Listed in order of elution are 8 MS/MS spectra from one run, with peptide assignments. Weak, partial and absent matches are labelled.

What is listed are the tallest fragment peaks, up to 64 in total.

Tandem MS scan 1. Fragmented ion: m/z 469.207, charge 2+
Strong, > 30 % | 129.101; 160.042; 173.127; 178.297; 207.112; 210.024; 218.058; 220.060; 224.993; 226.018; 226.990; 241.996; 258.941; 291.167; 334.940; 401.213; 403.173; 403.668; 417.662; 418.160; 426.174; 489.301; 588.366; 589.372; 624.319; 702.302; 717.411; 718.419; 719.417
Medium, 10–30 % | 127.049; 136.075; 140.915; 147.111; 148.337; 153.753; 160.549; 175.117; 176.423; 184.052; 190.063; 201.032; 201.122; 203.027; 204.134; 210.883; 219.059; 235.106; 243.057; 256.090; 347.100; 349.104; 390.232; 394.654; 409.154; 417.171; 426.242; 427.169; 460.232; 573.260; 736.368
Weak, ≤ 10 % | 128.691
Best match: SFEGDPER via the M+1 peak
Confidence in the match: 55%
Precursor neutral mass: 936.399 Da (M+1 peak)
Matched peaks: y1+ (175.117), a2+ (207.112), b2+ (235.106), y3+ (401.213), y5+ (573.260), y6+ (702.302)

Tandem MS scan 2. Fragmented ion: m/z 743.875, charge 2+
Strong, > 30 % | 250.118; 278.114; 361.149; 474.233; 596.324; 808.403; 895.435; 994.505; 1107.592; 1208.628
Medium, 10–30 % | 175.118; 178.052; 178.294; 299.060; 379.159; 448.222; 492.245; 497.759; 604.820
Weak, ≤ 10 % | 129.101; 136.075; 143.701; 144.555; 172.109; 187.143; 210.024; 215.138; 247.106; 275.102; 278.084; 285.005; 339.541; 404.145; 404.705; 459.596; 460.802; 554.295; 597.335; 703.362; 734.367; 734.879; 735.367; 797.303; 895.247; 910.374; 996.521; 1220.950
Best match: NYTIVSPDHGGAVR via the M+1 peak
Confidence in the match: 99%
Theoretical neutral mass: 1484.7372 Da; Precursor neutral mass: 1485.735 Da (M+1 peak); Stretches of unproven order: N1-Y2, P7-D8, H9-V13
Matched peaks: Y immonium (136.075), y1+ (175.118), internal TI-CO (187.143), internal TI (215.138), a2+ (250.118), b2+ (278.114), b3-H2O+ (361.149), b3+ (379.159), y8++ (404.705), y9++ (448.222), b4-H2O+ (474.233), b4+ (492.245), y10++ (497.759), y11++ (554.295), y6+ (596.324), y12++ (604.820), p-H2O++ (734.367), y8+ (808.403), y9+ (895.435), y10+ (994.505), y11+ (1107.592), y12+ (1208.628)

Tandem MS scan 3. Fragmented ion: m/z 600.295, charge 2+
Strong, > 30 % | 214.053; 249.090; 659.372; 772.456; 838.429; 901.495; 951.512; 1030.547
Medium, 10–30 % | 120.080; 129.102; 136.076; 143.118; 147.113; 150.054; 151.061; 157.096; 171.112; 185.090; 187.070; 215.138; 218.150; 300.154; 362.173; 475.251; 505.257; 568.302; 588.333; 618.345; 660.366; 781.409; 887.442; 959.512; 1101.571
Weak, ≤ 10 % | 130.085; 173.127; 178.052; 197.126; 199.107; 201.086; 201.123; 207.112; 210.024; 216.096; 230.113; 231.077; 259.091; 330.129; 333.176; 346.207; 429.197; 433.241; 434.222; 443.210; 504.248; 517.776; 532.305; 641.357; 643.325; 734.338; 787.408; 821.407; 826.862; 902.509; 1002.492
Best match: TM(+15.99)LGYIATDAK
Confidence in the match: 90%
Theoretical neutral mass: 1198.5904 Da; Precursor neutral mass: 1198.575 Da; Stretches of unproven order: T1-M2
Matched peaks: y1-H2O+ (129.102), y1-NH3+ (130.085), Y immonium (136.076), y1+ (147.113), b2-CH4SO+ (185.090), y2-NH3+ (201.123), y2+ (218.150), b2-H2O+ (231.077), b2+ (249.090), y3+ (333.176), b3+ (362.173), y4+ (434.222), y5+ (505.257), p-CH4SO++ (568.302), y6+ (618.345), y7+ (781.409), y8-NH3+ (821.407), y8+ (838.429), y9+ (951.512)

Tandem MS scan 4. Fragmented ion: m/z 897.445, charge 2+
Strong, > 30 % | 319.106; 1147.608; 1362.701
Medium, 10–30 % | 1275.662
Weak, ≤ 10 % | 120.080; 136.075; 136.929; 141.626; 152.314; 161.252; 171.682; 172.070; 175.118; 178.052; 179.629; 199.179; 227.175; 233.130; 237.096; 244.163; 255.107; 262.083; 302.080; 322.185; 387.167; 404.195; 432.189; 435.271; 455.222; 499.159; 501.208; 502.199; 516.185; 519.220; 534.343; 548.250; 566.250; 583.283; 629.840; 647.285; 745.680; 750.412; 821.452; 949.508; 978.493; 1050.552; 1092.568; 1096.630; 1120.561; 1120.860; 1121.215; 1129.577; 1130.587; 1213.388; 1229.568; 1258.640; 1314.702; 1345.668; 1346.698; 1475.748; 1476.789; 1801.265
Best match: GNM(+15.99)ISQPNQASEVVFR via the M+1 peak
Confidence in the match: 30%
Alternative assignments: GNM(+15.99)ISQPN(+0.98)QASEVVFR, probability 30%; GNM(+15.99)ISQPNQ(+0.98)ASEVVFR, probability 5%
Precursor neutral mass: 1792.875 Da (M+1 peak)
Matched peaks for the leading candidate: F immonium (120.080), b2+ (172.070), y1+ (175.118), b3-CH4SO+ (255.107), b3-NH3+ (302.080), b3+ (319.106), y2+ (322.185), a4+ (404.195), b4+ (432.189), b5-CH4SO+ (455.222), b5-H2O+ (501.208), b5-NH3+ (502.199), b5+ (519.220), b6-CH4SO+ (583.283)

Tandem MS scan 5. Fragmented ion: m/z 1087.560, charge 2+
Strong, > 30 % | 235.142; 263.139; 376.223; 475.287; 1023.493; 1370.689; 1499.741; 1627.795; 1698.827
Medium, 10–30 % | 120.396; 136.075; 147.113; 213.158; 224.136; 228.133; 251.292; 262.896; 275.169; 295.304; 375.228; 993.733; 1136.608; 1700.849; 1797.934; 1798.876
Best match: YVLVAQEYALEQQYTVQK via the M+1 peak
Confidence in the match: 99%
Theoretical neutral mass: 2172.1103 Da; Precursor neutral mass: 2173.105 Da (M+1 peak); Stretches of unproven order: Y1-V2, Y8-A9, E11-Y14, T15-V16
Matched peaks: Y immonium (136.075), y1+ (147.113), internal VL (213.158), internal VQ (228.133), a2+ (235.142), b2+ (263.139), y2+ (275.169), b3+ (376.223), b4+ (475.287), y8+ (1023.493), y9+ (1136.608), y11+ (1370.689), y12+ (1499.741), y13+ (1627.795), b14+ (1698.827), y15+ (1797.934)

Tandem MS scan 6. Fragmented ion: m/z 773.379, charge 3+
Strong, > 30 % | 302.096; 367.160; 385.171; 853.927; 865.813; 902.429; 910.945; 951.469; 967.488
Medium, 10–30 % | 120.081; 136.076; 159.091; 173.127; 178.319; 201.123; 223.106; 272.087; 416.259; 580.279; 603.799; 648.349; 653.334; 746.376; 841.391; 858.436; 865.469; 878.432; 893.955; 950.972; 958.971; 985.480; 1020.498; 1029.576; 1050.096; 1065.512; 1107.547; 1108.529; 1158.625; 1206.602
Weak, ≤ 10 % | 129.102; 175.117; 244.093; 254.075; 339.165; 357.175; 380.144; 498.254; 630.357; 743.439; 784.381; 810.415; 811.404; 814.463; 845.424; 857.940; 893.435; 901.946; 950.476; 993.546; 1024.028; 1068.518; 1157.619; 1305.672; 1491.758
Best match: ADDIDAFC(+57.02)IHQGSAAIVDAVAR via the M+3 peak
Confidence in the match: 85%
Theoretical neutral mass: 2314.1012 Da; Precursor neutral mass: 2317.115 Da (M+3 peak); Stretches of unproven order: A1-D3, D5-A6, F7-H10, G12-A14, V17-D18, A19-A21
Matched peaks: F immonium (120.081), y1+ (175.117), b3+ (302.096), y4+ (416.259), y6+ (630.357), y7+ (743.439), y8+ (814.463), y16++ (857.940), y16++ isotope (858.436), y18++ (950.972), y18++ isotope (951.469), y11+ (1029.576), y12+ (1157.619), y12+ isotope (1158.625)

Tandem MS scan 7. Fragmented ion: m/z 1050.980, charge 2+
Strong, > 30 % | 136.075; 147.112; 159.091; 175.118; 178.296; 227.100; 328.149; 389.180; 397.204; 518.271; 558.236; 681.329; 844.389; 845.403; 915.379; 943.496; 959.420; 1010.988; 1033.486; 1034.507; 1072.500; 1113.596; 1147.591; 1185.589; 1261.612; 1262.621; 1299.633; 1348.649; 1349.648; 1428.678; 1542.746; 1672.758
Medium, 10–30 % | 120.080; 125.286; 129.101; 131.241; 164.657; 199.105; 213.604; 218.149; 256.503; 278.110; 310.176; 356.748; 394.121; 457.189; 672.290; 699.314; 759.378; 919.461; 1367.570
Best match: TPETENENIIDYYNWAK via the M+1 peak
Confidence in the match: 98%
Theoretical neutral mass: 2098.9484 Da; Precursor neutral mass: 2099.945 Da (M+1 peak); Stretches of unproven order: T1-P2, T4-E5, N14-W15
Matched peaks: y1-H2O+ (129.101), Y immonium (136.075), y1+ (147.112), W immonium (159.091), b2+ (199.105), y2+ (218.149), internal PE (227.100), internal YN (278.110), b3+ (328.149), internal PETE (457.189), y4+ (518.271), b5+ (558.236), b6+ (672.290), y5+ (681.329), y6+ (844.389), b8+ (915.379), y7+ (959.420), y8+ (1072.500), y9+ (1185.589), y10+ (1299.633), y11+ (1428.678), y12+ (1542.746)

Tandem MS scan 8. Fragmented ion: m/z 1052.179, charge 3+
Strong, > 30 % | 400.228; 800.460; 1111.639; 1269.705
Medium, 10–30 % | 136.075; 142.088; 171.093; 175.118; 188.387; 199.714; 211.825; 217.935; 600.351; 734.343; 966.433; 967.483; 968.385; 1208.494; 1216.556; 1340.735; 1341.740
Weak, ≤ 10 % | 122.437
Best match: YLSQGGGTDAEELQYSNAGTPTISISIPQR via the M+1 peak
Confidence in the match: 80%
Precursor neutral mass: 3153.515 Da (M+1 peak)
Matched peaks: Y immonium (136.075), y1+ (175.118), y3+ (400.228), y5+ (600.351), y7+ (800.460), y10+ (1111.639), b12+ (1208.494), y12+ (1269.705), y13+ (1340.735), y13+ isotope (1341.740)

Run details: Digest: trypsin. Precursors were fragmented using HCD; instrument: LTQ Orbitrap Elite.